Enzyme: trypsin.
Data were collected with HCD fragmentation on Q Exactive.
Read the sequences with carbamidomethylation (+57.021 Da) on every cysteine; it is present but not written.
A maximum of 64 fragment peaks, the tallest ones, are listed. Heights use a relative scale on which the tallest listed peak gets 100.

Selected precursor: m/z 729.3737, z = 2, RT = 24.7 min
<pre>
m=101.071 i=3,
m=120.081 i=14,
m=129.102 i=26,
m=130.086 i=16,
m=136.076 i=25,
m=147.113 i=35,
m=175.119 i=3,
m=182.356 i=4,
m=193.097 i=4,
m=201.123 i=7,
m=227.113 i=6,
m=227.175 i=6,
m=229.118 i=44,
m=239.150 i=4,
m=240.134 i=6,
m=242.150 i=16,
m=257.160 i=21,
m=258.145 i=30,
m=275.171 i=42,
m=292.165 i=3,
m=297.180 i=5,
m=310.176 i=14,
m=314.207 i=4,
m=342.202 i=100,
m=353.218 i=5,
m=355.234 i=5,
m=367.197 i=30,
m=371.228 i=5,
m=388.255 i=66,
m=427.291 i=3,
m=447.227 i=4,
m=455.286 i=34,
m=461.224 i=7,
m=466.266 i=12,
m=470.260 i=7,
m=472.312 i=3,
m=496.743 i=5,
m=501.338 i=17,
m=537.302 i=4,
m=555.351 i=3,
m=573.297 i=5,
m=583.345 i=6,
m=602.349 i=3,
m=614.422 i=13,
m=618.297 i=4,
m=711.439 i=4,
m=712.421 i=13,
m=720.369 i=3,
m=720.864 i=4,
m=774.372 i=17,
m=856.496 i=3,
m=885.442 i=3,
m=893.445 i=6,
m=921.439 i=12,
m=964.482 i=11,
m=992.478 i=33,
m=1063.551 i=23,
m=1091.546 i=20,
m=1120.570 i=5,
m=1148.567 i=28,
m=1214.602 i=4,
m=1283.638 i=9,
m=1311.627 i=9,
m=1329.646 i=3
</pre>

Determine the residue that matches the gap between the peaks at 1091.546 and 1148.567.
Between the peaks lies a gap of 57.021, matching glycine (G), for which the residue mass is 57.021.

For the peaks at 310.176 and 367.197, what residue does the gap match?
The step is 57.021; glycine (G) has residue mass 57.021 and matches it.

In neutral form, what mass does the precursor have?
1456.733 Da, obtained as 2 × (m/z − 1.00728).

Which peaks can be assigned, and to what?
147.113 is y1 +K, 310.176 is y2 +Y, 367.197 is y3 +G, 466.266 is y4 +V, 537.302 is y5 +A, 885.442 is y8 +SNF, 1214.602 is y11 +VTQ(deam), 573.297 is b5, 774.372 is b7 +SN, 921.439 is b8 +F, 461.224 is b8++, 992.478 is b9 +A, 496.743 is b9++, 1091.546 is b10 +V, 1148.567 is b11 +G, 1311.627 is b12 +Y, 129.102 is y1-H2O, 130.086 is y1-NH3, 292.165 is y2-H2O, 227.113 is b2-NH3, 893.445 is a8, 964.482 is a9, 1063.551 is a10, 1120.570 is a11, 1283.638 is a12, 720.369 is prec-H2O++, 720.864 is prec-NH3++, 120.081 is imm F, 136.076 is imm Y

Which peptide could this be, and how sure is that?
SRVTQ(deam)SNFAVGYK
Certainty: probable

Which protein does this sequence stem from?
Non-selective voltage-gated ion channel VDAC1 (VDAC1, P21796), residues 162 to 174.